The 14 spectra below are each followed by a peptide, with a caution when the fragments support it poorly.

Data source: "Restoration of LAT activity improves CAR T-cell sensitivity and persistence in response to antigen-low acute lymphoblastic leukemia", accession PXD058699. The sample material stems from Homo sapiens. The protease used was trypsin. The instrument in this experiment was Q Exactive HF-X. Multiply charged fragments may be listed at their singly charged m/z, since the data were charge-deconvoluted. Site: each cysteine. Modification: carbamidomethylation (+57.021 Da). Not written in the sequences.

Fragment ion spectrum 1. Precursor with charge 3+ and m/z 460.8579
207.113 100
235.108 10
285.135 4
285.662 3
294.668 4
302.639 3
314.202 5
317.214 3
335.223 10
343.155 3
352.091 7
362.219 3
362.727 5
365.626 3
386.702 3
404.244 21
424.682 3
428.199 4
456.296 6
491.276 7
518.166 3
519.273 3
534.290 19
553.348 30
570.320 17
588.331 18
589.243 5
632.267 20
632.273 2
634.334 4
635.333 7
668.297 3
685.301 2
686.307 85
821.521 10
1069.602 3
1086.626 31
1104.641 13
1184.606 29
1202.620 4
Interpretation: none found

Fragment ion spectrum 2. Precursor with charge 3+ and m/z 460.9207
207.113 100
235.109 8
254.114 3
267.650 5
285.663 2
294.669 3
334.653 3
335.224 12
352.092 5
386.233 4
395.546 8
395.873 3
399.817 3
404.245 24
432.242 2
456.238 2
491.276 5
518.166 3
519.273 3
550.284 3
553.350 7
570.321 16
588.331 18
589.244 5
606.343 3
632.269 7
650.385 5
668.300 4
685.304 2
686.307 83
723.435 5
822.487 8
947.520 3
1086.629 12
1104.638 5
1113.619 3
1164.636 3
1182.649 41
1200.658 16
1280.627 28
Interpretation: no confident match

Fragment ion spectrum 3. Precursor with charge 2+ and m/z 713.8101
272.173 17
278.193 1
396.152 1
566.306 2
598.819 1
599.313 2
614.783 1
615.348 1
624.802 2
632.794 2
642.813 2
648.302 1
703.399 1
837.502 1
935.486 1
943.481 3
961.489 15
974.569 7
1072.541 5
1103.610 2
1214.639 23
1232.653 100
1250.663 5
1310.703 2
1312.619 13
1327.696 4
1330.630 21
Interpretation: unidentified

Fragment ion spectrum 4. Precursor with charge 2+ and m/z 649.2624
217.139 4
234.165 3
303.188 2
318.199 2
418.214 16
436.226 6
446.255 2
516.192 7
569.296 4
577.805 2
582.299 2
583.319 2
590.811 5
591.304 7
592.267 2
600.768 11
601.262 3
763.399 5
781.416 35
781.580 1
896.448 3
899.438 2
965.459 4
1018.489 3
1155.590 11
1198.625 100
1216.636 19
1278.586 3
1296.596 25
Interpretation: unidentified

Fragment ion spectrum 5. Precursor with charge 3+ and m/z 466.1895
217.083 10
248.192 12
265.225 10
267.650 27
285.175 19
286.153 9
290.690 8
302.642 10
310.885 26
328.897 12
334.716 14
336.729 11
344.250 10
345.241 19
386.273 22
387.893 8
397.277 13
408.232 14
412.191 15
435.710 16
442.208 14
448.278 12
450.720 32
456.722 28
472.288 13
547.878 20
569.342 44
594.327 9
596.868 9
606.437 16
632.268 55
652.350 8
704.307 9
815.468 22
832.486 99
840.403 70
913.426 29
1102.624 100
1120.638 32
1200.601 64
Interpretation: unassigned

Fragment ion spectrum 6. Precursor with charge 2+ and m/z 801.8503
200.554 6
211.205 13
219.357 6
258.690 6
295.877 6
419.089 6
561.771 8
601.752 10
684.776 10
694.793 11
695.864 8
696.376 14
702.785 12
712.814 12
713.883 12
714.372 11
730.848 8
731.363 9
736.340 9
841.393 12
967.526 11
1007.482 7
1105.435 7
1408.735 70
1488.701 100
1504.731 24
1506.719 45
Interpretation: no peptide assigned

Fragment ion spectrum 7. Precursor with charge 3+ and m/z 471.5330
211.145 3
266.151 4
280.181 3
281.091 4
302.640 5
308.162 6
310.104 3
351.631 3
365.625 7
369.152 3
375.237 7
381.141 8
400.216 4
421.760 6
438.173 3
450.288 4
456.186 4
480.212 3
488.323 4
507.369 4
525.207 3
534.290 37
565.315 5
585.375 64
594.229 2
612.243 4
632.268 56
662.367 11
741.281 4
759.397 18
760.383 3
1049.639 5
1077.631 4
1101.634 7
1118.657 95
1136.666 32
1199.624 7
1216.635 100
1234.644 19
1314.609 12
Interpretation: unknown

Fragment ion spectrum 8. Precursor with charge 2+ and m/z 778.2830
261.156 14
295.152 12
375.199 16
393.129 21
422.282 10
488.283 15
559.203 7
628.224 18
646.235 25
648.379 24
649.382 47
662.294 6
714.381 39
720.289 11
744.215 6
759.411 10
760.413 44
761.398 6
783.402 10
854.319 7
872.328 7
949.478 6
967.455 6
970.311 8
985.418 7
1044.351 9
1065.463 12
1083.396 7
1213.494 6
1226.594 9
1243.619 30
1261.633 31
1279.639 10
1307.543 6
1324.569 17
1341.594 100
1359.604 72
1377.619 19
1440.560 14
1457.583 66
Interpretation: DEDDMEETEEDAK
Conf.: 0.60
Assigned peaks: 1440.560 is y12

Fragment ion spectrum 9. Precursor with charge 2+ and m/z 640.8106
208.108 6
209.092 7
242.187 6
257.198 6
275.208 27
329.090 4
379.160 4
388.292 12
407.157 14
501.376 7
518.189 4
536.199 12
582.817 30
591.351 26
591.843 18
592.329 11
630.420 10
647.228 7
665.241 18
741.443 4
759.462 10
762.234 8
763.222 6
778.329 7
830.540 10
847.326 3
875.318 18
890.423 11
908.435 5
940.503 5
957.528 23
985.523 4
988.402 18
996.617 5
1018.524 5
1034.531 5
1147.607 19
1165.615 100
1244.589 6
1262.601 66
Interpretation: no peptide assigned

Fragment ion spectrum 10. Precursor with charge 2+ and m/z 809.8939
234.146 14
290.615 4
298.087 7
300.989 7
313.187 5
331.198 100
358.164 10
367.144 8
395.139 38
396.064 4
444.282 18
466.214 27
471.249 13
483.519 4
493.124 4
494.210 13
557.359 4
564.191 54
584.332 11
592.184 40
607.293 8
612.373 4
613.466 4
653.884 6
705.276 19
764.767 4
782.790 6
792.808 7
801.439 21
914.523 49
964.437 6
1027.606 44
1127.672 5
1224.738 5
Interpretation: unidentified

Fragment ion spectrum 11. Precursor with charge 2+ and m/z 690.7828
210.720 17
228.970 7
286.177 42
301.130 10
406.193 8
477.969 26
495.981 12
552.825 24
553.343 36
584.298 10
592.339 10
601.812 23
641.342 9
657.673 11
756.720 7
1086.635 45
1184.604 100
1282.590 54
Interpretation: no peptide assigned

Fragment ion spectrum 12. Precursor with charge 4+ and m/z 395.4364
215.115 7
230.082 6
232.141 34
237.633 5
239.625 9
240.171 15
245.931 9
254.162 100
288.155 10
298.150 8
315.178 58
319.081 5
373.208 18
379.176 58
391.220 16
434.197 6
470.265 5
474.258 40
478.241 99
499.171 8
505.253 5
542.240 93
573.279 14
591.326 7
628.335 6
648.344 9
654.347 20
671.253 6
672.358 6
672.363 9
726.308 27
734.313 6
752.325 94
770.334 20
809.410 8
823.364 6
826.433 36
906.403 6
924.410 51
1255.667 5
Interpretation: no peptide assigned

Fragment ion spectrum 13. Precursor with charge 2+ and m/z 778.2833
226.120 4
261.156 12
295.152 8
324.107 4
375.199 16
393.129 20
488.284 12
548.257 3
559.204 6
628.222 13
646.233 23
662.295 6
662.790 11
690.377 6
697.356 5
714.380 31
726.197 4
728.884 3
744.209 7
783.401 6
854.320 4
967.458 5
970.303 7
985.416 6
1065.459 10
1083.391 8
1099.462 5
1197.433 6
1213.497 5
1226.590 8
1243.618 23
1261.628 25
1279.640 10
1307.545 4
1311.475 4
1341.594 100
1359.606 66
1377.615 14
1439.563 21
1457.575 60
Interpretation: no confident match

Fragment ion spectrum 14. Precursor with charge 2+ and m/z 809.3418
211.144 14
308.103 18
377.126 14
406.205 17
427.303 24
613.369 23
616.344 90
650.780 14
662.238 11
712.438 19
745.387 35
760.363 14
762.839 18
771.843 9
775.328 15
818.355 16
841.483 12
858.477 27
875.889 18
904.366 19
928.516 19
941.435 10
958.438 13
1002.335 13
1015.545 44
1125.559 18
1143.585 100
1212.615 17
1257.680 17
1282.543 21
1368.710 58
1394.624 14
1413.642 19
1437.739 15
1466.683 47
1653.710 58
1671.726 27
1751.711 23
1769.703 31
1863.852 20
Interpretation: unidentified